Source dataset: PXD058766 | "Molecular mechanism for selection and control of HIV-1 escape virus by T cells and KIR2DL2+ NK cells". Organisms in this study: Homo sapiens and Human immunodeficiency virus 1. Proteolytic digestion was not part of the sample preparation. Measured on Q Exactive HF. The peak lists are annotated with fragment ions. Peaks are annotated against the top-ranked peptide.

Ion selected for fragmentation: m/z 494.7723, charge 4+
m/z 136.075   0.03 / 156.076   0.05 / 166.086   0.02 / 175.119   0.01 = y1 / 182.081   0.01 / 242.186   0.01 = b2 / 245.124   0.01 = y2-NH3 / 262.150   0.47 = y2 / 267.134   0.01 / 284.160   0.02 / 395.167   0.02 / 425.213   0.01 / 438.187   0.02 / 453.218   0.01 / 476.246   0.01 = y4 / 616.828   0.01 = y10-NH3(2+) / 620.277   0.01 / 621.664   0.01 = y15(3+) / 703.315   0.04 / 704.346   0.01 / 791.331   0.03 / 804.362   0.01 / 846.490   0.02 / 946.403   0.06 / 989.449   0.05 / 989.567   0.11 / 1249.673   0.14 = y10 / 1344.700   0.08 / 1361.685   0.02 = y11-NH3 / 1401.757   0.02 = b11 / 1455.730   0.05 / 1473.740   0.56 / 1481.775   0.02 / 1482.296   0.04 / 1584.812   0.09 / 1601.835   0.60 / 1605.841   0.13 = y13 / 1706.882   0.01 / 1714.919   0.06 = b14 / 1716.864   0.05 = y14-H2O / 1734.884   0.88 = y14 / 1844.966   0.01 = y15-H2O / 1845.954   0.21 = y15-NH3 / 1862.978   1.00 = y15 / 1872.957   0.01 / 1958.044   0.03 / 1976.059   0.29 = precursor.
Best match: IKENLESRRFQVVDSR
Confidence: 0.99
Alternatives: none
Formula: C84H142N28O27
Theoretical neutral mass: 1975.0599 Da
Mass error: +0.1 ppm
Cleavages seen: 8 of 15
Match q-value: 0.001
Measured neutral mass: 1975.060 Da